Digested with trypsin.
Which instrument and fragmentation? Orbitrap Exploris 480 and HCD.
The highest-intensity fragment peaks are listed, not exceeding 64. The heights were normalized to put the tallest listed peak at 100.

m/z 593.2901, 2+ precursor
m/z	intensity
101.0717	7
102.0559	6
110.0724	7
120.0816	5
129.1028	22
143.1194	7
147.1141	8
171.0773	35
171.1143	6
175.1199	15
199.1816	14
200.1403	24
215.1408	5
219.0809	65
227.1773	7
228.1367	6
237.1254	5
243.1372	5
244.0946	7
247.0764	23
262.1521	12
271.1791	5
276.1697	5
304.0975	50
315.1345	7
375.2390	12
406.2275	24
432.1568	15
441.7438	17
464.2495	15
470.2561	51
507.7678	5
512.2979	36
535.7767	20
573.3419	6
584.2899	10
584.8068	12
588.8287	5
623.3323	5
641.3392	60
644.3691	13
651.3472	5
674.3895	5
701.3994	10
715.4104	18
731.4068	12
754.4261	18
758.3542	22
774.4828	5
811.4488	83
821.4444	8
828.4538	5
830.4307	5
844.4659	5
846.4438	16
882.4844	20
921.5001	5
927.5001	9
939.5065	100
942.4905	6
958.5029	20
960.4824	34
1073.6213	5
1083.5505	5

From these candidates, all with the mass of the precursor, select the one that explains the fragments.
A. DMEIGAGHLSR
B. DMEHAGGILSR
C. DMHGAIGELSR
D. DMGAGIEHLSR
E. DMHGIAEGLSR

DMGAGIEHLSR (D).

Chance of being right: 0.99
Annotated peaks: 175.1199 (y1), 262.1521 (y2), 375.2390 (y3), 512.2979 (y4), 641.3392 (y5), 754.4261 (y6), 811.4488 (y7), 406.2275 (y7++), 882.4844 (y8), 441.7438 (y8++), 939.5065 (y9), 470.2561 (y9++), 535.7767 (y10++), 247.0764 (b2), 304.0975 (b3), 432.1568 (b5), 623.3323 (y5-H2O), 921.5001 (y9-H2O), 219.0809 (a2), 584.2899 (parent-H2O++), 143.1194 (int. GI-CO), 171.1143 (int. GI), 215.1408 (int. IE-CO), 243.1372 (int. IE), 102.0559 (imm E), 110.0724 (imm H)